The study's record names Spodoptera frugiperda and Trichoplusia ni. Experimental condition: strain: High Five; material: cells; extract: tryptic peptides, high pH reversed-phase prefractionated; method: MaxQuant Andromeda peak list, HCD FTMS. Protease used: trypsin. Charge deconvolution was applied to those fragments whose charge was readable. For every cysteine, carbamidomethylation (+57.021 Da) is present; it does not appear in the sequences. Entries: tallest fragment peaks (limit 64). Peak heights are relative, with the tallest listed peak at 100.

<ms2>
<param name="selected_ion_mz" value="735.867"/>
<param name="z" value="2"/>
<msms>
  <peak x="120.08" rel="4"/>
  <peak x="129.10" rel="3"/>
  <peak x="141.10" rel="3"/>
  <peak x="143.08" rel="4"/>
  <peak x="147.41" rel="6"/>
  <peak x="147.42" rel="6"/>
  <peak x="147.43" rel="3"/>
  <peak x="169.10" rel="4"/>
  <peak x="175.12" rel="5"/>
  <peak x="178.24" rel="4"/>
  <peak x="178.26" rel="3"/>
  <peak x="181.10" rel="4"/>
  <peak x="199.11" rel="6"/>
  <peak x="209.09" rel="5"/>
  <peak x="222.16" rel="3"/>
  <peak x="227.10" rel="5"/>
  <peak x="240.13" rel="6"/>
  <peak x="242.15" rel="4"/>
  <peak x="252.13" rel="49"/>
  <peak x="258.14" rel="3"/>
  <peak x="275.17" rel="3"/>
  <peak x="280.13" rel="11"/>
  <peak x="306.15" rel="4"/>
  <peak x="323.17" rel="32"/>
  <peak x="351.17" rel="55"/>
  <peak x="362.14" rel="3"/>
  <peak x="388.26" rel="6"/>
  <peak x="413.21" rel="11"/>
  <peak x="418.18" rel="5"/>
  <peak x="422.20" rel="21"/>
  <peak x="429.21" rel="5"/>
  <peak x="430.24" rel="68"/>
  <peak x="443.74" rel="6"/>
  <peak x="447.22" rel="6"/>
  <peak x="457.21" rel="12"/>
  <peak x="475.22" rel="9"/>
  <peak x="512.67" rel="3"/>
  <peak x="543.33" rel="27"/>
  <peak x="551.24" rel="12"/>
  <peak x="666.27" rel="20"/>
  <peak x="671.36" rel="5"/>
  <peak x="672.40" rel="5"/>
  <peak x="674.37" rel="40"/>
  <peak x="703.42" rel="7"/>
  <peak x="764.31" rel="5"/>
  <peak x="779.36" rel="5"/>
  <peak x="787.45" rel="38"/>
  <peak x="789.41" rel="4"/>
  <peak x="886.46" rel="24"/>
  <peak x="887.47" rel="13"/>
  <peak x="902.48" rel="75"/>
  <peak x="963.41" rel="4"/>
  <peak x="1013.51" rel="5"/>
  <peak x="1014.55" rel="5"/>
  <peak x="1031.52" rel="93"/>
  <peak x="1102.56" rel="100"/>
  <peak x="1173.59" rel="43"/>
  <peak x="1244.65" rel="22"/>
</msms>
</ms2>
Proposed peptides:
1) EPAAAEDLMLPSAR (confident)
Modified residues: none | Chemical formula: C62H103N17O22S | Monoisotopic mass: 1469.7184 Da | Backbone bonds with an ion: 10 of 13 | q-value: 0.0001 | Measured neutral mass: 1469.719 Da | Order taken from the database: E1-P2, P11-A13
Fragment matches:
m/z 141.10: PA-28 internal
m/z 143.08: AA internal
m/z 169.10: PA internal
m/z 175.12: y1
m/z 199.11: a2
m/z 209.09: b2-18
m/z 227.10: b2
m/z 240.13: PAA internal
m/z 280.13: b3-18
m/z 351.17: b4-18
m/z 413.21: y4-17
m/z 422.20: b5-18
m/z 430.24: y4
m/z 543.33: y5
m/z 551.24: b6-18
m/z 666.27: b7-18
m/z 674.37: y6
m/z 779.36: b8-18
m/z 787.45: y7
m/z 902.48: y8
m/z 1013.51: y9-18
m/z 1031.52: y9
m/z 1102.56: y10
m/z 1173.59: y11